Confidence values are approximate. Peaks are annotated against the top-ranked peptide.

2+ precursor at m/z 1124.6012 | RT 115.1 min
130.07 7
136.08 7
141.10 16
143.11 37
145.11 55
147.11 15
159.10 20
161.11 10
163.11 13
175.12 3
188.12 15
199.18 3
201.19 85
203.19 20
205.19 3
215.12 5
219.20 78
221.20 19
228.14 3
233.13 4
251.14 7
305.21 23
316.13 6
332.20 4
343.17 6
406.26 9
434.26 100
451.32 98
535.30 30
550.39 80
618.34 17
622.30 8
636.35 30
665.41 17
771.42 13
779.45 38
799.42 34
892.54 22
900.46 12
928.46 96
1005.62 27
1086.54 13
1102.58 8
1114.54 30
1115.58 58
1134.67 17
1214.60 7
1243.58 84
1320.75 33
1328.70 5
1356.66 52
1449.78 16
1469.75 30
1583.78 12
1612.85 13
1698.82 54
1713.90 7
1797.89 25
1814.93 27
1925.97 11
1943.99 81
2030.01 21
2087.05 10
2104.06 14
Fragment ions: 451.32 -> y(1), 550.39 -> y(2), 665.41 -> y(3), 779.45 -> y(4), 892.54 -> y(5), 1005.62 -> y(6), 1134.67 -> y(7), 1320.75 -> y(8), 1449.78 -> y(9), 1612.85 -> y(10), 1713.90 -> y(11), 1814.93 -> y(12), 434.26 -> b(1), 535.30 -> b(2), 636.35 -> b(3), 799.42 -> b(4), 928.46 -> b(5), 1114.54 -> b(6), 1243.58 -> b(7), 1356.66 -> b(8), 1469.75 -> b(9), 1583.78 -> b(10), 1698.82 -> b(11), 1797.89 -> b(12), 618.34 -> b(3)-18, 406.26 -> a(1), 771.42 -> a(4), 900.46 -> a(5), 1086.54 -> a(6), 316.13 -> int(EW), 136.08 -> imm(Y), 305.21 -> tag ion
What it could be: {"(+304.21)-ETTYEWELLNDVK(+304.21)": 0.99}
Modified residues: an iTRAQ 8-plex tag on the N-terminus and an iTRAQ 8-plex tag on K13 | Formula: C88[13C]14H158N22[15N]2O32 | Theoretical neutral mass: 2247.1884 Da | Error: -0.3 ppm

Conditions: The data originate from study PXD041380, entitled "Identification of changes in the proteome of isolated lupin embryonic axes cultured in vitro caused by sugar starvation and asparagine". Species in the dataset: Lupinus albus and Lupinus mutabilis. Sample details: material: embryonic axes; time: 96 h in vitro culture; medium: Heller medium. Proteins were proteolysed with trypsin. Spectra were acquired on Q Exactive.